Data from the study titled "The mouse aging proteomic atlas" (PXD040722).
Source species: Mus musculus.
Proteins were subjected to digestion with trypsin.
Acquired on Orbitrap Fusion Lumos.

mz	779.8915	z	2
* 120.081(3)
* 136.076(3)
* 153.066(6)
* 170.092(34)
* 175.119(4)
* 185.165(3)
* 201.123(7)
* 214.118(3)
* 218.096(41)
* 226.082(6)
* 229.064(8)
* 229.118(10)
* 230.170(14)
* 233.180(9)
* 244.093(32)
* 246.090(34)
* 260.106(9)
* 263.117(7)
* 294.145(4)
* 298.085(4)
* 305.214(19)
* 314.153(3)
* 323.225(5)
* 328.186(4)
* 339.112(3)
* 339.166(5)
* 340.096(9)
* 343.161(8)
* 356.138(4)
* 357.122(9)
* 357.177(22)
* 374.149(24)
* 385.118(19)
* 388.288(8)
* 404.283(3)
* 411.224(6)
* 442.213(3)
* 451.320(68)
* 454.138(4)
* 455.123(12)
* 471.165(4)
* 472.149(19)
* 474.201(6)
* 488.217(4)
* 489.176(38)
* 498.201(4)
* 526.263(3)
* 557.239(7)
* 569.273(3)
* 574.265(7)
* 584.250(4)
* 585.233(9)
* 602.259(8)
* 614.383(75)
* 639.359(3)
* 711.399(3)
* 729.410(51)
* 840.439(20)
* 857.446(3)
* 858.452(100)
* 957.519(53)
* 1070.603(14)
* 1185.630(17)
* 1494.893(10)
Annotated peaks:
451.320 y1 +K[TMTpro]
614.383 y2 +Y
729.410 y3 +D
858.452 y4 +E
957.519 y5 +V
1070.603 y6 +L
1185.630 y7 +D
246.090 b2 +NM
374.149 b3 +Q
489.176 b4 +D
602.259 b5 +L
711.399 y3-H2O
840.439 y4-H2O
229.064 b2-NH3
356.138 b3-H2O
357.122 b3-NH3
471.165 b4-H2O
472.149 b4-NH3
584.250 b5-H2O
585.233 b5-NH3
218.096 a2
574.265 a5
201.123 DL-CO internal
229.118 DL internal
244.093 QD internal
260.106 MQ internal
328.186 DLV internal
357.177 QDL internal
488.217 MQDL internal
136.076 Y immonium
305.214 cleaved tag
Candidate: NMQDLVEDYK[TMTpro]
Estimated probability: 99%
Other possibilities: none
Modified residues: a TMTpro tag on K10; Chemical formula: C61[13C]7H108N14[15N]2O23S; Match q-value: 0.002; Measured neutral mass: 1557.768 Da; Residues whose order the peaks leave open: N1-M2